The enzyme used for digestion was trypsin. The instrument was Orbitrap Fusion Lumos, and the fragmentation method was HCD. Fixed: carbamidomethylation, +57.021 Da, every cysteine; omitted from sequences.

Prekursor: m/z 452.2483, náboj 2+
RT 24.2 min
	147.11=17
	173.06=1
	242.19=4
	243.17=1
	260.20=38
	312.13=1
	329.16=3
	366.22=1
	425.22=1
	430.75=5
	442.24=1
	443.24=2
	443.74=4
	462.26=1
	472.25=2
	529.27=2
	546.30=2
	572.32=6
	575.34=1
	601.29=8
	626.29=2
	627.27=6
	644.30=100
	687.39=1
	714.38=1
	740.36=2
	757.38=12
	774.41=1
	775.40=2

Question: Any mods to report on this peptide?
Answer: Modifications to report: none.

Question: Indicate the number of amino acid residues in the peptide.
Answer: 7 residues.

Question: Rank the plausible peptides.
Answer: KERDDLK
How sure: confident, 99%
Other contenders: none found

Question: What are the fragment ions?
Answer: 147.11 y1 | 242.19 y2-H2O | 243.17 y2-NH3 | 260.20 y2 | 443.24 precursor-H2O++ | 443.74 precursor-NH3++ | 529.27 b4 | 626.29 b5-H2O | 627.27 b5-NH3 | 644.30 b5 | 740.36 b6-NH3 | 757.38 b6 | 775.40 y6

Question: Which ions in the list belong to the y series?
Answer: y1, y2 and y6.